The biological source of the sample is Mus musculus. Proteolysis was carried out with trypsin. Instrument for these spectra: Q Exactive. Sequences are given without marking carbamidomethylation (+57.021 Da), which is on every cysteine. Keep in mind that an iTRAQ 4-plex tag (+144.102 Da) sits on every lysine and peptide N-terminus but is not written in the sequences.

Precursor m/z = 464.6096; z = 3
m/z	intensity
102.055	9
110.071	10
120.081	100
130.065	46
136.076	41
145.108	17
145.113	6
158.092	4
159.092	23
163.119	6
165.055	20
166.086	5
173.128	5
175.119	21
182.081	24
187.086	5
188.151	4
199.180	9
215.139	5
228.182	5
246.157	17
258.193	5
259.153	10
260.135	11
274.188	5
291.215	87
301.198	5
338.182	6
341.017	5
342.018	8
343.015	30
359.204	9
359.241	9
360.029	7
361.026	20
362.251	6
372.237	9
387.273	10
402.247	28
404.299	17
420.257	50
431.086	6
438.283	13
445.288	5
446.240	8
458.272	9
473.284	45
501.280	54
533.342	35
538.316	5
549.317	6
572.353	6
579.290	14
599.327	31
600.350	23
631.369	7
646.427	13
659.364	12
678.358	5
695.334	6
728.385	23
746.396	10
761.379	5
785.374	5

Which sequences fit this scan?
TINWSLLEK - 0.99

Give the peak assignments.
291.22 y1+
420.26 y2+
533.34 y3+
646.43 y4+
246.16 b1+
359.24 b2+
473.28 b3+
659.36 b4+
746.40 b5+
274.19 y1-NH3+
402.25 y2-H2O+
728.39 b5-H2O+
445.29 a3+
631.37 a4+
102.06 imm(E)
159.09 imm(W)
145.11 cleaved tag